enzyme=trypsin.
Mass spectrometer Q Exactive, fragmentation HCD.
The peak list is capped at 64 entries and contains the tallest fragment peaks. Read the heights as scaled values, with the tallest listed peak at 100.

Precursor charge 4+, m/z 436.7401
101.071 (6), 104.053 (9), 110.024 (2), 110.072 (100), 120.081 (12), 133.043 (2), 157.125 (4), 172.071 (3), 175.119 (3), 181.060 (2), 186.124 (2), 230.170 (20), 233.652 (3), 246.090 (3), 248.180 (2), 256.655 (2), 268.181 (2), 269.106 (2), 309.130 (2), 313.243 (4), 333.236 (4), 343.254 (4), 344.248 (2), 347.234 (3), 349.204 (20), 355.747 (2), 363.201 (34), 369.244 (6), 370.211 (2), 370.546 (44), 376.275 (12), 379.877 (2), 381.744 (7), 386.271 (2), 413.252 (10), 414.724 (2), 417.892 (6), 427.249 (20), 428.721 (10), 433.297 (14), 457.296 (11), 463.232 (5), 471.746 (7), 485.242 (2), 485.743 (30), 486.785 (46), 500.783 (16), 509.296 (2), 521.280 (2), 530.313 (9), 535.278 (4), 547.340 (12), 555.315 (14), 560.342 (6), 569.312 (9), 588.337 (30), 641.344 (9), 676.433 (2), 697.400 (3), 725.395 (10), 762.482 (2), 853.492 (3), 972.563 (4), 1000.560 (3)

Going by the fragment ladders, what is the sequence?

From precursor m/z 436.7401 and charge 4+, the neutral mass comes to 1742.931 Da.

y ions, from the C-terminus, starting at water plus a proton (19.018):
y1 376.275: +357.257 = K(+229.16)
y2 433.297: +57.022 = G
y3 547.340: +114.043 = N
Last y ion to whole peptide (MH+): 1196.60 = an unassigned stretch

b ladder as read from the N-terminus, with a proton (1.007) as the base:
b1 343.254: +342.247 = L/I with the terminal +229.16
b2 457.296: +114.042 = N
b3 588.337: +131.041 = M
b4 725.395: +137.058 = H

From b 725.395, y 547.340 and the neutral mass: 472.21 = an unassigned stretch

Sequence with mass gaps: (tmt)-LNMH[472.21]NGK(tmt). L = Leu or Ile.

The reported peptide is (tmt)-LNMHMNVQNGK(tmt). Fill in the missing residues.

Gap 472.21 -> MNVQ (472.210)
Total: 1742.933 Da calculated, 1742.931 Da from the precursor.

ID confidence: 99%
Peak annotations: 110.072 = imm. H, 363.201 = b4++, 485.743 = b6++, 588.337 = b3, 230.170 = whole tag, 433.297 = y2, 376.275 = y1, 547.340 = y3, 457.296 = b2, 428.721 = b5++, 725.395 = b4, 104.053 = imm. M, 530.313 = y3-NH3, 101.071 = imm. Q, 560.342 = a3, 535.278 = b7++, 343.254 = b1, 172.071 = NG internal, 246.090 = NM internal, 697.400 = a4, 269.106 = MH internal